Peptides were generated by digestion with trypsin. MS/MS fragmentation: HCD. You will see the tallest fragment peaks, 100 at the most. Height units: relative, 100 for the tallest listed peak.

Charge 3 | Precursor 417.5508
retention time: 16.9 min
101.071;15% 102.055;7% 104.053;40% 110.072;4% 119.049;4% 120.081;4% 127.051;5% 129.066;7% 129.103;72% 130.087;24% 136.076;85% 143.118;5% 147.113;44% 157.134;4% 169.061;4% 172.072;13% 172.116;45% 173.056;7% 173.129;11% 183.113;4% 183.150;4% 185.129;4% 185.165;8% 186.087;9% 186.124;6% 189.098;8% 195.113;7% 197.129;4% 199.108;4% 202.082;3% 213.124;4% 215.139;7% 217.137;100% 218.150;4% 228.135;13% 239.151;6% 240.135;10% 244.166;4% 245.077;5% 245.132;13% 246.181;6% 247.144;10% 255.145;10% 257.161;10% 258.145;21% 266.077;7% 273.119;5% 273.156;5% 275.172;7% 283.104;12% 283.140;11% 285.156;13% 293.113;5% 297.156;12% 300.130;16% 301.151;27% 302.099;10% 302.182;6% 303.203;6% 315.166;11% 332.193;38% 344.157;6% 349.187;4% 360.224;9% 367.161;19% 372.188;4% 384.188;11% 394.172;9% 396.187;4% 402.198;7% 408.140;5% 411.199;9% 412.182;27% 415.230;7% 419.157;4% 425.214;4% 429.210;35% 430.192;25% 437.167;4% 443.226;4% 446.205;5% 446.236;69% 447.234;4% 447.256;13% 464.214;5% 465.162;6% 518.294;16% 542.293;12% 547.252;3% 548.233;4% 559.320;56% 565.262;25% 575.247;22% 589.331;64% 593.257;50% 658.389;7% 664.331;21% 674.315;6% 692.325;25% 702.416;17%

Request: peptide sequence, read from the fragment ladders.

In neutral form, the 3+ precursor at m/z 417.5508 has a mass of 1249.631 Da.

Reading the y ions from the C-terminus, with water plus a proton (19.018) as the start:
y1 147.113: +128.095 = K
y2 275.172: +128.059 = Q
y3 332.193: +57.021 = G
y4 446.236: +114.043 = N
y5 559.320: +113.084 = L/I
y6 658.389: +99.069 = V
Between the last y ion and the whole peptide (MH+): 592.25 = a stretch that the mass alone does not identify

b series (read from the N-terminus; start 1.007, a proton):
b2 186.124: +185.117 = a mass that would fit G + K
b3 301.151: +115.027 = D
b4 430.192: +129.041 = E
b5 593.257: +163.065 = Y
b6 692.325: +99.068 = V

Partial sequence: {185.117}DEYVLNGQK. L stands for leucine or isoleucine, which have the same mass.

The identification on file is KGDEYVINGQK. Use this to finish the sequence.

Gap 185.117 -> KG (185.116)
The peptide's calculated mass is 1249.630 Da.

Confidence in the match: 99%
Fragment assignments:
mz,ion
136.076,imm. Y
129.103,y_1-H2O
446.236,y_4
559.320,y_5
593.257,b_5
147.113,y_1
332.193,y_3
429.210,y_4-NH3
412.182,b_4-H2O
301.151,b_3
430.192,b_4
565.262,a_5
692.325,b_6
130.087,y_1-NH3
575.247,b_5-H2O
258.145,y_2-NH3
664.331,a_6
300.130,internal NGQ
101.071,imm. Q
285.156,internal ING
228.135,internal IN
172.072,internal NG
542.293,y_5-NH3
283.140,b_3-H2O
315.166,y_3-NH3
257.161,y_2-H2O
302.099,internal GDE
186.087,internal GQ
275.172,y_2
658.389,y_6
173.056,internal GD
102.055,imm. E
402.198,a_4
674.315,b_6-H2O
465.162,internal GDEY
186.124,b_2
293.113,internal EY
273.156,a_3
408.140,internal DEY
245.077,internal DE